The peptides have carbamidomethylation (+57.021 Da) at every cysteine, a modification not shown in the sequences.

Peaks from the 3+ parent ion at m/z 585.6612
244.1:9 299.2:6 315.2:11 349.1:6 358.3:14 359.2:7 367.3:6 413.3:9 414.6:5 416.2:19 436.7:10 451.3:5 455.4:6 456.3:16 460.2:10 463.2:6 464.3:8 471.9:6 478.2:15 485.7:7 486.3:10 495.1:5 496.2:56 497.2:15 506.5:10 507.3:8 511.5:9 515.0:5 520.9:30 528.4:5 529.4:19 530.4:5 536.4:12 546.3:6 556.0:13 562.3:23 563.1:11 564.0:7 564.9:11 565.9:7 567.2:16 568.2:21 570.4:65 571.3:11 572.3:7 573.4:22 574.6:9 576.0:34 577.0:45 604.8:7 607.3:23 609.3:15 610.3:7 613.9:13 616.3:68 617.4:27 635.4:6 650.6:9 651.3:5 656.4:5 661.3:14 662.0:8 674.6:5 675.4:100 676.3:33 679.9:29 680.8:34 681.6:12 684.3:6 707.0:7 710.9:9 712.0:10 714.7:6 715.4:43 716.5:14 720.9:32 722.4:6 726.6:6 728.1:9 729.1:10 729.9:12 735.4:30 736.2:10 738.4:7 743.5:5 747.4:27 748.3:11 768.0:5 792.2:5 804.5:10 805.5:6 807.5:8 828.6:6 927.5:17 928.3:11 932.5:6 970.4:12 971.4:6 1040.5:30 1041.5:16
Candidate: DGLGLKPDMLVSLTAPK
Chance of being right: 99%
Other contenders: -
Chemical formula: C78H135N19O24S
Error: -1.7 ppm
Bonds covered: 10 of 16
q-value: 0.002
Neutral mass: 1753.962 Da
Residues the ladder does not order: D1-L3, K6-M9, P16-K17
Peak assignments: 244.1 (y2) | 315.2 (y3) | 358.3 (y7^2+) | 416.2 (y4) | 456.3 (b5) | 464.3 (b9^2+) | 520.9 (b10^2+) | 529.4 (y5) | 530.4 (y5 isotope) | 570.4 (b11^2+) | 613.9 (b12^2+) | 616.3 (y6) | 617.4 (y6 isotope) | 650.6 (y12^2+) | 661.3 (b13-18^2+) | 707.0 (y13^2+) | 712.0 (b14-18^2+) | 715.4 (y7) | 716.5 (y7 isotope) | 720.9 (b14^2+) | 735.4 (y14^2+) | 747.4 (b15-18^2+) | 828.6 (y8) | 927.5 (b9) | 928.3 (b9 isotope) | 1040.5 (b10) | 1041.5 (b10 isotope)

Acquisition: Sample species: Ceratopteris richardii. Proteins were proteolysed with trypsin. Instrument = Orbitrap Fusion. MS2 resolution: low (0.5 m/z tolerance).